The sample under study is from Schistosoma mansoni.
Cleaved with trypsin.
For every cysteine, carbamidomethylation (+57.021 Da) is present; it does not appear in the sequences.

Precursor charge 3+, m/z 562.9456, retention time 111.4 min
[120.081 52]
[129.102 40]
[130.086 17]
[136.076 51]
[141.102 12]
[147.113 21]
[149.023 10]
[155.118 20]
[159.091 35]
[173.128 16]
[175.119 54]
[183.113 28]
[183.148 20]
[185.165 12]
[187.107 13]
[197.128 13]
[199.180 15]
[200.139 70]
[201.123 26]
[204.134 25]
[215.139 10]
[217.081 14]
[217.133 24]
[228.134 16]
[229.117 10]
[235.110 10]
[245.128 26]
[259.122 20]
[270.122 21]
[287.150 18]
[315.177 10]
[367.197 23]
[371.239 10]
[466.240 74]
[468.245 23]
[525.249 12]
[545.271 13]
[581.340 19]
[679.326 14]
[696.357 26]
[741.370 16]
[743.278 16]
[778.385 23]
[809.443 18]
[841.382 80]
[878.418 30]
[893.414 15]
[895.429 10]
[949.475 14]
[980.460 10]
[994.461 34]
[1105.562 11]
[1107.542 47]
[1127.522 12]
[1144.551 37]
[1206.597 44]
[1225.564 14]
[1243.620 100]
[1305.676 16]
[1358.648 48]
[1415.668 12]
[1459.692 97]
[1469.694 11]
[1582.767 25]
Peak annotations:
- 175.119: y(1) +R
- 466.240: y(3) +YQ
- 841.382: y(6) +PYD
- 1144.551: y(8) +FR
- 1243.620: y(9) +V
- 1358.648: y(10) +D
- 1459.692: y(11) +T
- 228.134: b(2) +NL
- 980.460: y(7)-NH3
- 1127.522: y(8)-NH3
- 778.385: y(12)-NH3++
- 545.271: b(9)-NH3++
- 200.139: a(2)
- 197.128: internal LT-H2O
- 215.139: internal LT
- 217.081: internal TD
- 120.081: imm. F
- 136.076: imm. Y
Suggested sequence: NLTDVFRPYDYQR
Assignment confidence: 0.99
Chemical formula: C76H111N21O23
Matched intensity: 46%
Protein: Putative programmed cell death protein (A0A3Q0KMJ7)
Protein's organism: Schistosoma mansoni
Measured neutral mass: 1685.815 Da